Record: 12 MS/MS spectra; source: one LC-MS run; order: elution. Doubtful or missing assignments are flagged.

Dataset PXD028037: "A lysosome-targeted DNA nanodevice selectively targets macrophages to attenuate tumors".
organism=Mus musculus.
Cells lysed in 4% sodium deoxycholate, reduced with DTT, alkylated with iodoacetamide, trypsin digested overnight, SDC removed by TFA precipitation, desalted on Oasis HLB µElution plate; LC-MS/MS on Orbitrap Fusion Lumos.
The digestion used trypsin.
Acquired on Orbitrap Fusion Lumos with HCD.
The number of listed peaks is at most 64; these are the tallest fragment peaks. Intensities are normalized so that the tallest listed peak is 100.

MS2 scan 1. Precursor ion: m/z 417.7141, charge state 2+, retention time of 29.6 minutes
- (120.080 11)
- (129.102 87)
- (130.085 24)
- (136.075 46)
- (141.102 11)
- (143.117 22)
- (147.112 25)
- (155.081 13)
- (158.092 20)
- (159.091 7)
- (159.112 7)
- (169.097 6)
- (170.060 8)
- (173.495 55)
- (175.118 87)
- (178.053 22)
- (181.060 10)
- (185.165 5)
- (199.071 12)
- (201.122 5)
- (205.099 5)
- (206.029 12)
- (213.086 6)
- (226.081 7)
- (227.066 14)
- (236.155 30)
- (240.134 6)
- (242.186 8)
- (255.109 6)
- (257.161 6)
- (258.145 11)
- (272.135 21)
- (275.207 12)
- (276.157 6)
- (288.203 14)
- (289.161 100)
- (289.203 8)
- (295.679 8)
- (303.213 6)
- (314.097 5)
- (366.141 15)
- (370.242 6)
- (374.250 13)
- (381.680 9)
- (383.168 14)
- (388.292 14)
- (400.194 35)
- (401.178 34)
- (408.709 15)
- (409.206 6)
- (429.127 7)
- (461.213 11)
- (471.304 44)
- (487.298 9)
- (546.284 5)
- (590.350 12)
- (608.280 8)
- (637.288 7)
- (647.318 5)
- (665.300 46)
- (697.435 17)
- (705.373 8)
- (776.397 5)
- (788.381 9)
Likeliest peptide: ESDDLKK, 80% or EDSDLKK, 10%
The order of two neighbouring residues is in doubt.
Neutral mass: 833.414 Da
Identified fragments (top candidate):
y1-18 129.102
y1-17 130.085
y1 147.112
b2-18 199.071
y2 275.207
b3-18 314.097
y3 388.292
parent-18^2+ 408.709
parent-17^2+ 409.206
b4-18 429.127
y6 705.373

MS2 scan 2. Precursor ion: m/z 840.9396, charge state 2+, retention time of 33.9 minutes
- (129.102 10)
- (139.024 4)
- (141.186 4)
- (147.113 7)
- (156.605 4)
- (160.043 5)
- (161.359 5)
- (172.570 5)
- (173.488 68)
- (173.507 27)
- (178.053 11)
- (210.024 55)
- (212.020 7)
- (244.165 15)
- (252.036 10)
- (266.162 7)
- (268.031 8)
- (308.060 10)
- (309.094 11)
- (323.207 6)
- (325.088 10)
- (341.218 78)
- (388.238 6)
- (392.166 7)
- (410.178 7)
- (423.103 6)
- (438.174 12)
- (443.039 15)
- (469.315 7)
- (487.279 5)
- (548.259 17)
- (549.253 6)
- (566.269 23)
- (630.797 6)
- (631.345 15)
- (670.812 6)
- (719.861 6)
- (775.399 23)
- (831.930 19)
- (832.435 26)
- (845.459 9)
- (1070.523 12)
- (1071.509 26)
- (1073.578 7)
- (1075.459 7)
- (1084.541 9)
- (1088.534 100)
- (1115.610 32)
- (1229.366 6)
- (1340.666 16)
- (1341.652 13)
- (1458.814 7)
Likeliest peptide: EGNHKPGTDYLKPPK, 90%
Mods: none
Intensity explained: 33%
Cleavages seen: 6 of 14
Neutral mass: 1679.865 Da
Identified fragments:
y1-18 129.102
y1 147.113
y2 244.165
y3-18 323.207
y3 341.218
a4 410.178
b4 438.174
y4 469.315
b5-18 548.259
b5 566.269
parent-18^2+ 831.930
parent-17^2+ 832.435
y10 1115.610
b12 1340.666

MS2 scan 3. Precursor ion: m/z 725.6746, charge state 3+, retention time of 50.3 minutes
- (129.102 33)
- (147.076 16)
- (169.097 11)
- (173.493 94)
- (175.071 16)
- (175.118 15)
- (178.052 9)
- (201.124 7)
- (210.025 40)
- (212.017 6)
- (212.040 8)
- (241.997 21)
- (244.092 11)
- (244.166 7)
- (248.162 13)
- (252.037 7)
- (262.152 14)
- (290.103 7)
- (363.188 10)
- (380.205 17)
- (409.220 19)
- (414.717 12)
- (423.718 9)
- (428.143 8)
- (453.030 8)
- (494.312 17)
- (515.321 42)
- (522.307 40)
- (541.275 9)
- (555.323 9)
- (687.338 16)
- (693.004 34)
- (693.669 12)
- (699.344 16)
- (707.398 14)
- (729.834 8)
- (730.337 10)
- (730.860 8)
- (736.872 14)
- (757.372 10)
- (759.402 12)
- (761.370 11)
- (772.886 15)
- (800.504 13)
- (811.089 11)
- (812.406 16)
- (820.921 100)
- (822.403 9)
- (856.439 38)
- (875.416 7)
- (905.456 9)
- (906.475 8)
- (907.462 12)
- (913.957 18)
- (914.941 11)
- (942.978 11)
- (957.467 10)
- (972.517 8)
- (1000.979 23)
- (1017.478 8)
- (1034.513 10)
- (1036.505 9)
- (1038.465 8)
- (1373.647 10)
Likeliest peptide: SSSSDAPAVC[Carbamidomethyl]LQNSENQRPK, 90%
Mods: carbamidomethylation on C10
Intensity explained: 31%
Cleavages seen: 8 of 19
Neutral mass: 2174.002 Da
Identified fragments:
y1-18 129.102
a2 147.076
b2 175.071
b3-18 244.092
y2 244.166
y11^2+ 687.338
y12^2+ 736.872
y14-17^2+ 812.406
y14^2+ 820.921
y15^2+ 856.439
y16^2+ 913.957
y17^2+ 957.467
y18^2+ 1000.979
y11 1373.647

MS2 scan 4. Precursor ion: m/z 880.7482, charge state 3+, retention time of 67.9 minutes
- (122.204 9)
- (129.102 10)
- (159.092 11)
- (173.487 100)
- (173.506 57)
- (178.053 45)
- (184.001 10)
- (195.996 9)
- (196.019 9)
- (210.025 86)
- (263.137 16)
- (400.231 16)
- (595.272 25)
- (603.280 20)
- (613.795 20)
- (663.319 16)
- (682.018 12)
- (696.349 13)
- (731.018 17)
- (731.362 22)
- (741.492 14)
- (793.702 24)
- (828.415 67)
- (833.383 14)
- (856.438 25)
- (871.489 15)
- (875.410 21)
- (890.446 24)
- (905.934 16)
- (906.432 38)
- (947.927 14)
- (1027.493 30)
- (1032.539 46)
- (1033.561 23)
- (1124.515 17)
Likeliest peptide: VYMGHGGKPWVSDFNHPHYQAGR, 60% or another sequence or form, 40%
Neutral mass: 2639.223 Da
Identified fragments:
immonium W 159.092
b2 263.137
y10^2+ 613.795
y6 731.362
y7 828.415
y15^2+ 905.934

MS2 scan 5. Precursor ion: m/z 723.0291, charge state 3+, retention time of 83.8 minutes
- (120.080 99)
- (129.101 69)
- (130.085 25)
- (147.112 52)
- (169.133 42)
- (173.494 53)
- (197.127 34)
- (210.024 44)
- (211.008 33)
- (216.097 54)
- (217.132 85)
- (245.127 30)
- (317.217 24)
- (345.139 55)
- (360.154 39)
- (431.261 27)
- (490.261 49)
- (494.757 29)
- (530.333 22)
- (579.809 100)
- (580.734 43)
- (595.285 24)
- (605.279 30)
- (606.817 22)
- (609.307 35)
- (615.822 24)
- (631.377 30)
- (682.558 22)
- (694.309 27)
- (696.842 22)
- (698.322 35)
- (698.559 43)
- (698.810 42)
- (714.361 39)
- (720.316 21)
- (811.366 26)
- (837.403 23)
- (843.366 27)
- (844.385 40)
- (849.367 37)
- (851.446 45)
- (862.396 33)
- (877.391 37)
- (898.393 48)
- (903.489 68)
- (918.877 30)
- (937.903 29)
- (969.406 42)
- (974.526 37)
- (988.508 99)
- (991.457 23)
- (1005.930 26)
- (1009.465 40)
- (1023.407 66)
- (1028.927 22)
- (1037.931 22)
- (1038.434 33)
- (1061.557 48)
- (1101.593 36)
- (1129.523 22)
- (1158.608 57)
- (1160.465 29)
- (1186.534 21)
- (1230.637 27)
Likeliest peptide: SMKEEGVTFPSAGSQTVAAAAK, 90%
Mods: none
Intensity explained: 31%
Cleavages seen: 9 of 21
Neutral mass: 2166.065 Da
Identified fragments:
immonium F 120.080
y1-18 129.101
y1-17 130.085
y1 147.112
y5 431.261
y6 530.333
y13^2+ 579.809
y7 631.377
b8-18 844.385
b8 862.396
y10 903.489
y11 974.526
b9-18 991.457
b9 1009.465
y12 1061.557
y13 1158.608
Further peaks fit a co-eluting peptide: SQELHELYEGLK (2+), giving b2 216.097, y3 317.217, b3 345.139, b5 595.285, y7 851.446, y8 988.508, y9 1101.593, b9 1129.523, b10 1186.534, y10 1230.637

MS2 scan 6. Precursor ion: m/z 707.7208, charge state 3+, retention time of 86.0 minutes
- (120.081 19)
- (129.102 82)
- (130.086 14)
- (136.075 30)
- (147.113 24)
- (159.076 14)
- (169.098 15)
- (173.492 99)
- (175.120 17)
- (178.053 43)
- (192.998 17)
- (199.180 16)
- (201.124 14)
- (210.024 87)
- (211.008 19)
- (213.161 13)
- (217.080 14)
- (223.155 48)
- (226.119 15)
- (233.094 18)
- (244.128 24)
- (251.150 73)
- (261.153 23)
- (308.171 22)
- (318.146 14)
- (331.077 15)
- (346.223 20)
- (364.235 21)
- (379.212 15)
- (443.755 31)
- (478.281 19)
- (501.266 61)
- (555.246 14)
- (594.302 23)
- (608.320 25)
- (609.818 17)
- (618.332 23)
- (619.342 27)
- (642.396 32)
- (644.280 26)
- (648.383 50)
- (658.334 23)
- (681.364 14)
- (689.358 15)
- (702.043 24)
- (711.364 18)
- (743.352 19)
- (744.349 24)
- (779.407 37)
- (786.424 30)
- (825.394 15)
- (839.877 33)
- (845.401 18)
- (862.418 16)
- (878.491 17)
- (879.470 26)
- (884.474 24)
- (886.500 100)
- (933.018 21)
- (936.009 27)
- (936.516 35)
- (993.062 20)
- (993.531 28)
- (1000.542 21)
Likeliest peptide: HLIGQVMVDKNPGITSAVNK, 99%
Mods: none
Intensity explained: 45%
Cleavages seen: 9 of 19
Neutral mass: 2120.141 Da
Identified fragments:
y1-18 129.102
y1-17 130.086
y1 147.113
int(SA) 159.076
a2 223.155
y2-17 244.128
b2 251.150
y2 261.153
b3-18 346.223
b3 364.235
y9^2+ 443.755
y5-17 501.266
b11-17^2+ 609.818
b11^2+ 618.332
y6 619.342
b6 648.383
parent-17^3+ 702.043
b8 878.491
y17^2+ 879.470
y9 886.500
y18^2+ 936.009
y18^2+ M+1 936.516
y10 1000.542

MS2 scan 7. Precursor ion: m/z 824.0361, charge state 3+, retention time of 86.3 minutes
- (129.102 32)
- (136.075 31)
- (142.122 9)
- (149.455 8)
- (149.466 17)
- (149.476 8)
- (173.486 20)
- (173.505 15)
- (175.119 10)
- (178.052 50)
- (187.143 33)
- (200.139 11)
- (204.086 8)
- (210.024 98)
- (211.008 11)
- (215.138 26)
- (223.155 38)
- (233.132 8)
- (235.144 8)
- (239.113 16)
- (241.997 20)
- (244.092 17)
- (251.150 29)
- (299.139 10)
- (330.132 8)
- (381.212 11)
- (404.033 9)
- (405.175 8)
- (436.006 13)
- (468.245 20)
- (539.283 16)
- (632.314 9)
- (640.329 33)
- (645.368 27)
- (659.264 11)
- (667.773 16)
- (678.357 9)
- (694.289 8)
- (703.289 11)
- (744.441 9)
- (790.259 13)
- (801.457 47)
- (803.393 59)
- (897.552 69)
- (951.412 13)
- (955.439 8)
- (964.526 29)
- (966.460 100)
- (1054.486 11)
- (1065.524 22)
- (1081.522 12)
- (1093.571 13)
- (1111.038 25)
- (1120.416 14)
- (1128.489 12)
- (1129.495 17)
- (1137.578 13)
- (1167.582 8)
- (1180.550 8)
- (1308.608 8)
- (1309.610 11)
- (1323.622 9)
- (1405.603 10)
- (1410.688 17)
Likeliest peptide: LTSDKPC[Carbamidomethyl]C[Carbamidomethyl]EAGDAVYYTASYAK, 90%
Mods: carbamidomethylation on C7 and carbamidomethylation on C8
Intensity explained: 37%
Cleavages seen: 10 of 21
Neutral mass: 2469.086 Da
Identified fragments:
y1-18 129.102
immonium Y 136.075
a2 187.143
y2-18 200.139
b2 215.138
int(AGD) 244.092
y3 381.212
y4 468.245
y5 539.283
y6 640.329
b12-17^2+ 659.264
b12^2+ 667.773
b13-18^2+ 694.289
b13^2+ 703.289
y7 803.393
y8 966.460
y9 1065.524
y20^2+ 1128.489
y12 1308.608
y12 M+1 1309.610

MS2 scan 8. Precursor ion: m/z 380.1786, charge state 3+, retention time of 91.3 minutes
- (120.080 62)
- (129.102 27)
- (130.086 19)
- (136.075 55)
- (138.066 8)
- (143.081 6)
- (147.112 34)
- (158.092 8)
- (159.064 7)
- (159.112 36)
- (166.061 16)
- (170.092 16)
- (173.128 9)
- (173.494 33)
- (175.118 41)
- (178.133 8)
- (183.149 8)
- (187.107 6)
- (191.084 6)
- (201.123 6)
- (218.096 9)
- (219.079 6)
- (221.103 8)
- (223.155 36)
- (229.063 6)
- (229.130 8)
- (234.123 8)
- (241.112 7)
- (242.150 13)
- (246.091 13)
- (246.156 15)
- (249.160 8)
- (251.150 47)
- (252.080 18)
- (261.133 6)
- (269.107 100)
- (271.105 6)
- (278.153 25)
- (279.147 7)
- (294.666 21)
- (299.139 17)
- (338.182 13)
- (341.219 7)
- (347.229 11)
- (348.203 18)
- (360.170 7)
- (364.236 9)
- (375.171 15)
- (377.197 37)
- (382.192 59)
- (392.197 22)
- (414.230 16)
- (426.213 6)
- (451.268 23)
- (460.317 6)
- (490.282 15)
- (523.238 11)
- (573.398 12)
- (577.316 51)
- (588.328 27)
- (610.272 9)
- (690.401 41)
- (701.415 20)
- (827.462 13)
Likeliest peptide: MHIFSMNMK, 99%
Mods: none
Intensity explained: 31%
Cleavages seen: 7 of 8
Neutral mass: 1137.514 Da
Identified fragments:
immonium F 120.080
y1-18 129.102
y1-17 130.086
y1 147.112
a2 241.112
b2 269.107
y2 278.153
y3-17 375.171
b3 382.192
y3 392.197
y4 523.238
y5 610.272
Further peaks fit a co-eluting peptide: TPLHLSIMAR (3+), giving y1 175.118, y2 246.156, y3 377.197, y4 490.282, y5 577.316, y6 690.401, y7 827.462

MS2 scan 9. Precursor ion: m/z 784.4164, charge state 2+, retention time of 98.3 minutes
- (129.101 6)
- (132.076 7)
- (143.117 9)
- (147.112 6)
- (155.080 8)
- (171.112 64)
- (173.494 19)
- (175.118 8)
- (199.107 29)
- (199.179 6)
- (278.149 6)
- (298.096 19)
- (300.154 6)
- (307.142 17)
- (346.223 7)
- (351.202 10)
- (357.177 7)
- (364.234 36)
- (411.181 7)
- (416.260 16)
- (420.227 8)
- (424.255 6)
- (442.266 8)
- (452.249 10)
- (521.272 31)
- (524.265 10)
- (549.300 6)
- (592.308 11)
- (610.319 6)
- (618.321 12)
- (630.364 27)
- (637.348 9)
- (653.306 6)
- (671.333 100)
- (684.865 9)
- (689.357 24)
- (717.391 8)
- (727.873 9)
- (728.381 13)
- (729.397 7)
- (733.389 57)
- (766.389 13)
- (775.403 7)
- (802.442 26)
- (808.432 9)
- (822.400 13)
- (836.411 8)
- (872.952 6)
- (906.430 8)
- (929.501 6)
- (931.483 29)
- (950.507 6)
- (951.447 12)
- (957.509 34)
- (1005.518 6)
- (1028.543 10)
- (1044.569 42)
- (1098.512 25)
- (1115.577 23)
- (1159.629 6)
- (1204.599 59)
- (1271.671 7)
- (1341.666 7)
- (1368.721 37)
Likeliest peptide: ILHC[Carbamidomethyl]LELASDIQR, 99%
Mods: carbamidomethylation on C4
Intensity explained: 42%
Cleavages seen: 10 of 12
Neutral mass: 1566.818 Da
Identified fragments:
y1 175.118
a2 199.179
b3-18 346.223
int(DIQ) 357.177
b3 364.234
int(LHC[Carbamidomethyl]) 411.181
y3 416.260
b4 524.265
y5 618.321
b5 637.348
y11^2+ 671.333
y6 689.357
y12^2+ 727.873
y12^2+ M+1 728.381
b6 766.389
parent-18^2+ 775.403
y7 802.442
y8 931.483
b8 950.507
y9 1044.569
y10 1204.599
y11 1341.666
Further peaks fit a co-eluting peptide: TPPGVSAPTEPLLC[Carbamidomethyl]K (2+), giving y1 147.112, b2 199.107, y2 307.142, y3 420.227, b5 452.249, b7 610.319, y5 630.364, y8 957.509, y9 1028.543, y10 1115.577, y12 1271.671, y13 1368.721

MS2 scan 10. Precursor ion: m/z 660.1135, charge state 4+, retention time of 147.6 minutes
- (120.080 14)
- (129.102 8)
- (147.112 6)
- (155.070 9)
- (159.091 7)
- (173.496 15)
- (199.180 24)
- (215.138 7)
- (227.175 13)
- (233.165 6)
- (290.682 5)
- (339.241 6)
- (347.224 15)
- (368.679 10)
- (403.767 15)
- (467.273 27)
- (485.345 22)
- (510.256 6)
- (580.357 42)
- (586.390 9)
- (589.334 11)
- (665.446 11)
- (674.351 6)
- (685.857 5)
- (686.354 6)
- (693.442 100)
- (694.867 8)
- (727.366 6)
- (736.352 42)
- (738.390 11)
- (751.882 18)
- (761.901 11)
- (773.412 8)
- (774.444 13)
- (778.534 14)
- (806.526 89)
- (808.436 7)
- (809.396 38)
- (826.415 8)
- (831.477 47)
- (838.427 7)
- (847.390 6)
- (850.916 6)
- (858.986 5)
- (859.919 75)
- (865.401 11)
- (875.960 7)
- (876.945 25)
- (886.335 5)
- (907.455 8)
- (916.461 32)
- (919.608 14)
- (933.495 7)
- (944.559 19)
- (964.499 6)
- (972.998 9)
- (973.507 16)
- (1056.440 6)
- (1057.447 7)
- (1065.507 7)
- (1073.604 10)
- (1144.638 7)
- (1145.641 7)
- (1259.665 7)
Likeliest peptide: RPNVLLLLTDDQDAELGGMTPLKK, 99%
Mods: none
Intensity explained: 73%
Cleavages seen: 15 of 23
Neutral mass: 2636.425 Da
Identified fragments:
y1-18 129.102
y1 147.112
int(LL-28) 199.180
int(LT) 215.138
int(LL) 227.175
b5^2+ 290.682
int(PLK) 339.241
b6^2+ 347.224
b7^2+ 403.767
b4 467.273
y4 485.345
b5 580.357
y5 586.390
a6 665.446
y13-17^2+ 685.857
y13-17^2+ M+1 686.354
b6 693.442
b13-18^2+ 738.390
y14^2+ 751.882
a7 778.534
b7 806.526
y15^2+ 809.396
y8 831.477
y16-18^2+ 850.916
y16^2+ 859.919
y17-18^2+ 907.455
y17^2+ 916.461
b8 919.608
y9 944.559
y18-17^2+ 964.499
y18^2+ 972.998
y18^2+ M+1 973.507
y10 1073.604
y11 1144.638
y11 M+1 1145.641
y12 1259.665
Further peaks fit a co-eluting peptide: GAQVEEIWSLEPESFEK (3+), giving y4 510.256, b7 727.366, y6 736.352, y9 1065.507

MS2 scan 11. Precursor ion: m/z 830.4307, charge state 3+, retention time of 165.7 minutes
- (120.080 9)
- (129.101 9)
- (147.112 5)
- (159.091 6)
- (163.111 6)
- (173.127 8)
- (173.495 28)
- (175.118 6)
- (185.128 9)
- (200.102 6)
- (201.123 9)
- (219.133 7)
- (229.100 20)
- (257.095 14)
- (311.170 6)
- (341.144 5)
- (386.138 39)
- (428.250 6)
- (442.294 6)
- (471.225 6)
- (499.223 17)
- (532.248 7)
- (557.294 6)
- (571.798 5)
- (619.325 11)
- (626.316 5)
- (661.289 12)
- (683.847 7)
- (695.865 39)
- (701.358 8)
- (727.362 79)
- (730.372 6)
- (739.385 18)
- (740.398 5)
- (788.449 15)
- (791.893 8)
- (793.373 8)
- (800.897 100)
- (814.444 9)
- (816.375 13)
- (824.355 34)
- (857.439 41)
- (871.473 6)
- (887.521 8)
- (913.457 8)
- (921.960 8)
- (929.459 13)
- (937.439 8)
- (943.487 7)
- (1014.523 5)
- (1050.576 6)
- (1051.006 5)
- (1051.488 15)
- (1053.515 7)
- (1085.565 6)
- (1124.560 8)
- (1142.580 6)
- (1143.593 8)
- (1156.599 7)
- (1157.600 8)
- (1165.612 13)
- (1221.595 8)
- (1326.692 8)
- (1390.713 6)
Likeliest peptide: LASGVEGSDIPDDGKLIGFAQLSIS, 90%
Mods: none
Intensity explained: 9%
Cleavages seen: 6 of 24
Neutral mass: 2488.270 Da
Identified fragments:
immonium F 120.080
b2 185.128
y2-18 201.123
y2 219.133
b4-18 311.170
b5 428.250
b6 557.294
b9 816.375
b10 929.459
Further peaks fit a co-eluting peptide: KGSELWLGVDALGLNIYEQNDR (3+), giving y1 175.118, y4 532.248, y5 661.289, b6 701.358, b7 814.444, y6 824.355, b8 871.473, y7 937.439, y8 1051.488, b10 1085.565, b11 1156.599, y10 1221.595

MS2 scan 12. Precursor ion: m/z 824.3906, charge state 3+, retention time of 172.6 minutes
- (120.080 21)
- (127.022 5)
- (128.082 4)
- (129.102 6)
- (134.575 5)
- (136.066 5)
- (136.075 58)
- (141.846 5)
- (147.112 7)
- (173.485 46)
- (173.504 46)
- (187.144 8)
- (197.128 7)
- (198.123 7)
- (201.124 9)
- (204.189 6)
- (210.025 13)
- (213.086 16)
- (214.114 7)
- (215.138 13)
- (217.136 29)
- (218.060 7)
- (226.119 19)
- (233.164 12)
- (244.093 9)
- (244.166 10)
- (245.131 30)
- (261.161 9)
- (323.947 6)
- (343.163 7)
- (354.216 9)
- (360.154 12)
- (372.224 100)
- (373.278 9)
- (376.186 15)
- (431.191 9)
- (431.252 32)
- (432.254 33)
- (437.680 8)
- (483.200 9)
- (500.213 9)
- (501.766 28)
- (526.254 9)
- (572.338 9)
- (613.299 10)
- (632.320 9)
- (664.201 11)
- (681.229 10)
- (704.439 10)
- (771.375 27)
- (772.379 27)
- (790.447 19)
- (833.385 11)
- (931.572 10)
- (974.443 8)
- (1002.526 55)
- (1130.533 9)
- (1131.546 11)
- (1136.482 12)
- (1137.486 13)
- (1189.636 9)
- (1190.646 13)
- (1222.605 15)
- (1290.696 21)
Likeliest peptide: GC[Carbamidomethyl]DSNFIENVLGYPDFASIPQK, 90%
Mods: carbamidomethylation on C2
Intensity explained: 39%
Cleavages seen: 9 of 21
Neutral mass: 2470.150 Da
Identified fragments:
immonium F 120.080
y1-18 129.102
immonium Y 136.075
y1 147.112
b2 218.060
int(ENV) 343.163
y3-18 354.216
int(PDF) 360.154
y3 372.224
int(PDFA) 431.191
y9^2+ 501.766
y5 572.338
b6-17 664.201
b6 681.229
y7 790.447
y9 1002.526
b10 1136.482
b10 M+1 1137.486
y11 1222.605